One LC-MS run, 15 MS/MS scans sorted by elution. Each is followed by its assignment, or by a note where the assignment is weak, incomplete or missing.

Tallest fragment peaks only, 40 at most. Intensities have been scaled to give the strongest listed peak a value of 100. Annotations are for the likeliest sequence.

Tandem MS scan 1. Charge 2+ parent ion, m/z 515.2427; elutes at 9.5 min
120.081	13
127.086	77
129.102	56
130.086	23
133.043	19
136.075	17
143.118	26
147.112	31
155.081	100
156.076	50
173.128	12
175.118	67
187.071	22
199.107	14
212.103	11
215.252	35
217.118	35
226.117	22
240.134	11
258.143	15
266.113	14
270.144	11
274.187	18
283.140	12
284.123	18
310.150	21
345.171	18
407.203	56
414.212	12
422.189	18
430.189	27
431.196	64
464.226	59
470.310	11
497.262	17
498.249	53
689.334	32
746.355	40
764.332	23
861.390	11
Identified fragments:
- a2, 127.086
- b2, 155.081
- y1, 156.076
- int. EG, 187.071
- int. PQ, 226.117
- b3-18, 266.113
- int. GPQ, 283.140
- b3, 284.123
- y3, 310.150
- y7(2+), 345.171
- y4, 407.203
- y5, 464.226
- y7, 689.334
- y8, 746.355
Interpretation: GPEGPQGPPGH, 99%

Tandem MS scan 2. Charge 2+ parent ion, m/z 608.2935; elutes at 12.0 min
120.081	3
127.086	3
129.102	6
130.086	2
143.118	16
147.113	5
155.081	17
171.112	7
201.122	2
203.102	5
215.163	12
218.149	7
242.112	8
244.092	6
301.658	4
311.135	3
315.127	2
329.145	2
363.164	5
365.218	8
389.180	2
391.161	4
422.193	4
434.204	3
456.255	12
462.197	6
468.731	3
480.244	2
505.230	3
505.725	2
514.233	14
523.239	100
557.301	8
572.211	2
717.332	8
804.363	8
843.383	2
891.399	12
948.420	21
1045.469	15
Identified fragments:
- int. PG-28, 127.086
- a2, 143.118
- int. PG, 155.081
- b2, 171.112
- y2, 203.102
- int. PGS, 242.112
- int. PGSS, 329.145
- y4, 456.255
- y10-18(2+), 514.233
- y10(2+), 523.239
- y5, 557.301
- y6, 717.332
- y7, 804.363
- y8, 891.399
- y9, 948.420
- y10, 1045.469
Interpretation: AVPGSSC[Carbamidomethyl]TPRPS, 99%

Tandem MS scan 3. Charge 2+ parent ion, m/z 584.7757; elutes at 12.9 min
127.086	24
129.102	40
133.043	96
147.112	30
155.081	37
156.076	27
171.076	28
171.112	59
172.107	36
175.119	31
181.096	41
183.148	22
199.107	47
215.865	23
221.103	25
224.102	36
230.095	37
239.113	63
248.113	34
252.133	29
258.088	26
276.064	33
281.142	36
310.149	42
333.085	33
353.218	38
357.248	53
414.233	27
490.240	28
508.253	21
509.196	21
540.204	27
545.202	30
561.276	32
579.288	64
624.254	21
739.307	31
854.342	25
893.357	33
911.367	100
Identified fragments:
- y1-18, 129.102
- Imm-C(cam), 133.043
- y1, 147.112
- b2, 171.112
- y4, 509.196
Interpretation: LGSTSTIC[Carbamidomethyl]SDK, 55%; alternatively none of these, 45%

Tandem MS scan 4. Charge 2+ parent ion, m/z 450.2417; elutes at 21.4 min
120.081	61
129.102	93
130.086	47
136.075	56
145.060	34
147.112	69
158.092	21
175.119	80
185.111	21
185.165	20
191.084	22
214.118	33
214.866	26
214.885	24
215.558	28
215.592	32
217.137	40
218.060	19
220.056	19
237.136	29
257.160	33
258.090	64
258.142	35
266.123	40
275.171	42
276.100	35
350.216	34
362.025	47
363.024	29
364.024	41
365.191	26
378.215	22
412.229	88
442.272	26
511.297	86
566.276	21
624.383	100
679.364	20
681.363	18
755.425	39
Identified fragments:
- y1-18, 129.102
- y1-17, 130.086
- b2, 145.060
- y1, 147.112
- int. VH, 237.136
- y2-18, 257.160
- b3-18, 258.090
- y2-17, 258.142
- int. HQ, 266.123
- y2, 275.171
- b3, 276.100
- int. LVH, 350.216
- int. VHQ, 365.191
- y6(2+), 378.215
- y3, 412.229
- y4, 511.297
- y5, 624.383
- y6, 755.425
Interpretation: GSMLVHQK, 99%

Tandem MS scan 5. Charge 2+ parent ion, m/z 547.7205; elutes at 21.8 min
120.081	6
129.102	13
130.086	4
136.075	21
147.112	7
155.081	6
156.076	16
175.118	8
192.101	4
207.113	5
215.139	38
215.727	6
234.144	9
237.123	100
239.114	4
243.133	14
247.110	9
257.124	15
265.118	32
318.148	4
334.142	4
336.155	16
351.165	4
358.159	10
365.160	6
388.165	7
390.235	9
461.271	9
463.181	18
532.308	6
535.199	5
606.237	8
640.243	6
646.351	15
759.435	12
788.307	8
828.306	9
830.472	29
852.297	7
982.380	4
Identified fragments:
- y1, 156.076
- a2, 215.139
- y2-18, 239.114
- b2, 243.133
- y2, 257.124
- b3, 358.159
- y3, 388.165
- y4, 535.199
- y5, 606.237
- y7-64, 788.307
- y7, 852.297
Interpretation: IEDMAM[Oxidation]MTH, 45%; alternatively LEDMAM[Oxidation]MTH, 45%
Leucine and isoleucine cannot be told apart here.

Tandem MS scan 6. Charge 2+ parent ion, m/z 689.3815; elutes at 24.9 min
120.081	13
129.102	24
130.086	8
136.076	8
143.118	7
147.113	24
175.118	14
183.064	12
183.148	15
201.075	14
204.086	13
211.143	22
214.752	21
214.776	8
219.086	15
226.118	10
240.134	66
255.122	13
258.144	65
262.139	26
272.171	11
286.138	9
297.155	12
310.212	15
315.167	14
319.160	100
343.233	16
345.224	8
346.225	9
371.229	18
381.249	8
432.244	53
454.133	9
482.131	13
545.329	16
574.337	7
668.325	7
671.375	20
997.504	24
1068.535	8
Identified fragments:
- y1, 175.118
- a2, 183.148
- b2, 211.143
- y2, 272.171
- b3, 310.212
- b4, 381.249
- y10, 997.504
- y11, 1068.535
Interpretation: PLVAPQVGGGTEPR, 70%; alternatively none of these, 30%

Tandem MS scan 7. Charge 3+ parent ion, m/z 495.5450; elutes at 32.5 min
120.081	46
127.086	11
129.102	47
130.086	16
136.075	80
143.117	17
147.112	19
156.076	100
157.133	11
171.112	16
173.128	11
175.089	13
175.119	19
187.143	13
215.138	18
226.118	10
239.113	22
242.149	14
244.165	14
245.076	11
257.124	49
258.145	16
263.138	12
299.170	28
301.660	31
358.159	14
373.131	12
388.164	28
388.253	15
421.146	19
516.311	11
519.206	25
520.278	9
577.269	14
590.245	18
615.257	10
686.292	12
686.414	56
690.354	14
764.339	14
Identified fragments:
- Imm-Y, 136.075
- y1, 156.076
- y2-18, 239.113
- y2, 257.124
- int. IED, 358.159
- y3, 388.164
- y4, 519.206
- b4, 520.278
- y5, 590.245
- b6, 764.339
Interpretation: YDKIEDMAMMTH, 99%

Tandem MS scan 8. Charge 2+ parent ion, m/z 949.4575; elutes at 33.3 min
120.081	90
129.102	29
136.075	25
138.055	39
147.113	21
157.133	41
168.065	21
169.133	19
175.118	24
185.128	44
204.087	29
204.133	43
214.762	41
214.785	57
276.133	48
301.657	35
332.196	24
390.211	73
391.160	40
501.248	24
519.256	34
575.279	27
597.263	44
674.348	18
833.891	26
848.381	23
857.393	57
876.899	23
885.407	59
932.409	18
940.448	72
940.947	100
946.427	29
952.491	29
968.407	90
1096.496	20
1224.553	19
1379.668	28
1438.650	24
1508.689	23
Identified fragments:
- Imm-F, 120.081
- y1-18, 129.102
- y1, 147.113
- a2, 157.133
- b2, 185.128
- y2, 204.133
- int. FQ, 276.133
- b3, 332.196
- y3, 390.211
- int. FQD, 391.160
- y4-18, 501.248
- y4, 519.256
- b5, 575.279
- b6, 674.348
- y14-18(2+), 848.381
- y14(2+), 857.393
- precursor-18(2+), 940.448
- precursor-17(2+), 940.947
- y8, 968.407
- y9, 1096.496
- y10, 1224.553
- b12, 1379.668
- y12, 1438.650
- b13, 1508.689
Interpretation: ALFQDVQKPSQDEWGK + a sodium ion in place of a proton (+21.982 Da) (site open), 90%

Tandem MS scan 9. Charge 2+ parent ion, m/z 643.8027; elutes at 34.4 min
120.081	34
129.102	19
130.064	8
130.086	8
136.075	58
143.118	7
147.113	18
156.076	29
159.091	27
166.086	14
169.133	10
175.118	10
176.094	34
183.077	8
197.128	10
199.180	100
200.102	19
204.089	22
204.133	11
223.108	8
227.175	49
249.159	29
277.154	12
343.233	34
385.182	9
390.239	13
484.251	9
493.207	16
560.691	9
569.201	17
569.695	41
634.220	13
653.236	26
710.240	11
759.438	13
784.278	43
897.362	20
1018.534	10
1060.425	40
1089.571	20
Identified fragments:
- y1-18, 129.102
- y1-17, 130.086
- Imm-Y, 136.075
- y1, 147.113
- a2, 199.180
- b2, 227.175
- int. IY-28, 249.159
- int. IY, 277.154
- b3, 390.239
- y3, 493.207
- y4, 653.236
- y5, 784.278
- y6, 897.362
- y7, 1060.425
Interpretation: LIYIMC[Carbamidomethyl]C[Carbamidomethyl]E[Carbamidomethyl]K, 75%; alternatively none of these, 25%

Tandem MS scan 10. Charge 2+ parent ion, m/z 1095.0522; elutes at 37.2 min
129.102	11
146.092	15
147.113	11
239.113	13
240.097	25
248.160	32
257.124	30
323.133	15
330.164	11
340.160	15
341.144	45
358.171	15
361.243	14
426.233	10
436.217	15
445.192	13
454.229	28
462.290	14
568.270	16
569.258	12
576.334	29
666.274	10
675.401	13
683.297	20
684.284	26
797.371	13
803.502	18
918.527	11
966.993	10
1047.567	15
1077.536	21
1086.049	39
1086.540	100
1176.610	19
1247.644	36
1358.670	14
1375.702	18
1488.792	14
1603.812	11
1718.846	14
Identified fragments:
- y1-18, 129.102
- y1, 147.113
- b2-18, 239.113
- b2-17, 240.097
- y2, 248.160
- b2, 257.124
- int. TLD, 330.164
- b3-18, 340.160
- b3-17, 341.144
- b3, 358.171
- y3, 361.243
- int. TLDD, 445.192
- b4-17, 454.229
- y4, 462.290
- b5-18, 568.270
- b5-17, 569.258
- y5, 576.334
- y6, 675.401
- b6-18, 683.297
- b6-17, 684.284
- b7-17, 797.371
- y7, 803.502
- y8, 918.527
- y17(2+), 966.993
- y9, 1047.567
- precursor-18(2+), 1086.049
- precursor-17(2+), 1086.540
- y10, 1176.610
- y11, 1247.644
- y12-17, 1358.670
- y12, 1375.702
- y13, 1488.792
- y14, 1603.812
- y15, 1718.846
Interpretation: QQTLDDLQAEEDKVNTLTK, 99%

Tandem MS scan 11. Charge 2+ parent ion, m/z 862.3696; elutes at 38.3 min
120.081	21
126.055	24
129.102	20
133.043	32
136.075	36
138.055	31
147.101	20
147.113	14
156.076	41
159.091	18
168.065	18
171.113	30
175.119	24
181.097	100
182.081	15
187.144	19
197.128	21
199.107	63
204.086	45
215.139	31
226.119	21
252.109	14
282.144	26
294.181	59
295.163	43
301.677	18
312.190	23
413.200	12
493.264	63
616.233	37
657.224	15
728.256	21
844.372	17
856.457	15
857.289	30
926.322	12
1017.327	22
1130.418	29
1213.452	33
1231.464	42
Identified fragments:
- Imm-C(cam), 133.043
- Imm-Y, 136.075
- y1, 182.081
- b2, 252.109
- int. LTP-18, 294.181
- y2, 295.163
- int. LTP, 312.190
- y4, 493.264
- b10(2+), 616.233
- b5, 657.224
- b6, 728.256
- b7, 857.289
- b8, 1017.327
- b9, 1130.418
- b10-18, 1213.452
- b10, 1231.464
Interpretation: HNNC[Carbamidomethyl]MAEC[Carbamidomethyl]LTPTIY, 99%

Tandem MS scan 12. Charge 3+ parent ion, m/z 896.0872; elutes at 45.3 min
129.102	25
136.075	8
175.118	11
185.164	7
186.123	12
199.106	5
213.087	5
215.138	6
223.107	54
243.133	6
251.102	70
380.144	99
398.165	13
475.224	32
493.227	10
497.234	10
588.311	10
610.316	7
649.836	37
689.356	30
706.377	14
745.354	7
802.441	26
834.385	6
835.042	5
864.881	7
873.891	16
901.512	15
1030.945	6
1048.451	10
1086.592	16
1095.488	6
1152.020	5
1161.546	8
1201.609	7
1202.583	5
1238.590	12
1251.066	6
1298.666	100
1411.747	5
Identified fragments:
- y1-18, 129.102
- Imm-Y, 136.075
- b2, 186.123
- y3(2+), 199.106
- y6, 745.354
- y23(3+), 834.385
- y19(2+), 1030.945
- y9, 1048.451
- b11, 1095.488
- y21(2+), 1152.020
- y10, 1161.546
- y23(2+), 1251.066
Interpretation: GKPTLESSSDAMTVVLSTDYANSYK, carrying a sodium ion in place of a proton (+21.982 Da) at an undetermined site, 40%; alternatively none of these, 60%

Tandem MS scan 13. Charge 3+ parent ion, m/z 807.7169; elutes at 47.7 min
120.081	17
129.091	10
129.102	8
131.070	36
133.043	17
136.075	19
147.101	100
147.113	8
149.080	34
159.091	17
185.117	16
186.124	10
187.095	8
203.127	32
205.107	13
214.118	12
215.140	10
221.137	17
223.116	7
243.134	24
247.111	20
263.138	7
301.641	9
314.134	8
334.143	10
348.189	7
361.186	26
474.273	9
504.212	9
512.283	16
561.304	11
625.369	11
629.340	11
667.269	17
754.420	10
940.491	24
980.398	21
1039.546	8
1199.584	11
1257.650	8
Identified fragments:
- y1-18, 129.102
- Imm-C(cam), 133.043
- Imm-Y, 136.075
- y1, 147.113
- Imm-W, 159.091
- int. PTD, 314.134
- b4, 504.212
- y4, 512.283
- y5, 625.369
- b5, 667.269
- y6, 754.420
- y7, 940.491
- b8, 980.398
- y8, 1039.546
- y9, 1199.584
Interpretation: YPENYPTDIQC[Carbamidomethyl]VWEIHVEK as its M+1 isotope, 99%

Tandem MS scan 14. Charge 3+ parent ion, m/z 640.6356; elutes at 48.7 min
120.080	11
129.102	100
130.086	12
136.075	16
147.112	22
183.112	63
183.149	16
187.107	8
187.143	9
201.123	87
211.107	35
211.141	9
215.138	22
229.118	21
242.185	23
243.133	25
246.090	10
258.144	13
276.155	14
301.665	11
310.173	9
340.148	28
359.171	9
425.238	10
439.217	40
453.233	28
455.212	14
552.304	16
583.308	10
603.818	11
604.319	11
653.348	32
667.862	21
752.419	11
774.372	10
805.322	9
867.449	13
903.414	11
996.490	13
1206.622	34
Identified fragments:
- b2, 246.090
- b3, 359.171
- y6, 774.372
- y7, 903.414
Interpretation: MNLVEEMGIEEENVQR, 65%; alternatively none of these, 35%

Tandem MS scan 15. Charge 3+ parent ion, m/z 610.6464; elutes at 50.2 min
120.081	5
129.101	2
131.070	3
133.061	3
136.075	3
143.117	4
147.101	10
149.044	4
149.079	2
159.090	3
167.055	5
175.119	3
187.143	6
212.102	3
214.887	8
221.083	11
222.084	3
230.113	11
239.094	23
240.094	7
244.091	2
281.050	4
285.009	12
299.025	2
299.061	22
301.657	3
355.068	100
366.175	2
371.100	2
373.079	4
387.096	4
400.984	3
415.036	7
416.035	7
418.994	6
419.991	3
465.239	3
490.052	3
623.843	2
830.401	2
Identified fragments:
- y1, 133.061
- b3, 366.175
- b4, 465.239
Interpretation: DLHVPIPAVAEMNPNVN, 25%; alternatively none of these, 75%

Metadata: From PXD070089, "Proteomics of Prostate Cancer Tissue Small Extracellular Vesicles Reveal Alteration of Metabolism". Sampled organism(s): Mus musculus. The study compares the proteome of small extracellular vesicles isolated from orthotopic prostate tumours in nude mice with those from normal prostate tissue, to find metabolic changes linked to prostate cancer. Tumours came from implanted luciferase-labelled prostate cancer cells, and tissues were harvested after four weeks. sEVs isolated by ultracentrifugation with an iodixanol cushion; urea lysis, reduction and alkylation, acetone precipitation, trypsin digestion, C18 desalting; label-free LC-MS/MS on a Q Exactive HF. The enzyme used for digestion was trypsin. Mass spectrometer Q Exactive HF, fragmentation HCD.